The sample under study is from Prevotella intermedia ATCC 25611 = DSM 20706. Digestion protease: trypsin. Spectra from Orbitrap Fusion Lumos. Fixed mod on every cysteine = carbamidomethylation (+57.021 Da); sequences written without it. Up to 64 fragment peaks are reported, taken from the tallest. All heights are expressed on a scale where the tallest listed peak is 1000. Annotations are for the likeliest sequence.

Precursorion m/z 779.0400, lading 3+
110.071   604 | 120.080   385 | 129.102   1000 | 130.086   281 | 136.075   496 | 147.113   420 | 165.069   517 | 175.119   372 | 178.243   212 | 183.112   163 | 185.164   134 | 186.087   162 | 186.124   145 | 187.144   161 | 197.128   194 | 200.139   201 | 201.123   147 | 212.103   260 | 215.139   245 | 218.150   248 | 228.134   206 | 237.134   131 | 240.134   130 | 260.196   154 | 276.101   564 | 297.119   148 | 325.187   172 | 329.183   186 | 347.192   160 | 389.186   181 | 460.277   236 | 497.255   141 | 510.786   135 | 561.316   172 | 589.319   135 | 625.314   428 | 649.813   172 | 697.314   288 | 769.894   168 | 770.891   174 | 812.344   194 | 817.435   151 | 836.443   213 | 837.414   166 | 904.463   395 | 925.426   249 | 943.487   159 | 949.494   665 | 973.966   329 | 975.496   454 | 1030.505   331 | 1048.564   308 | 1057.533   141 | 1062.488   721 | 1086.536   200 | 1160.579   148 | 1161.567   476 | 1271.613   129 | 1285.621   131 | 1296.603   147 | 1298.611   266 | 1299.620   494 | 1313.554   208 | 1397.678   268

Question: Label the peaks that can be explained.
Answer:
- y1, 175.119
- y5, 697.314
- y6, 812.344
- y7, 925.426
- y8, 1062.488
- y9, 1161.567
- y10, 1298.611
- y10++, 649.813
- y11, 1397.678
- y13++, 837.414
- y16++, 973.966
- y17++, 1030.505
- b2, 276.101
- b3, 389.186
- b2-CH4SO, 212.103
- b3-CH4SO, 325.187
- imm H, 110.071
- imm Y, 136.075

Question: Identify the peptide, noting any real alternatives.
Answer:
- M[Oxidation]QIGESYIVHVHLDEETYR - 99%
Likely interfering peptide: VM[Oxidation]IHQPLGGVQGQASDIEIEAK, charge 3, m/z 779.40; its peaks: y1 147.113, y2 218.150, y3 347.192, y4 460.277, b4 497.255, y5 589.319, b5 625.314, y7 817.435, y8 904.463, b9 949.494, y9 975.496, b10 1048.564, y11 1160.579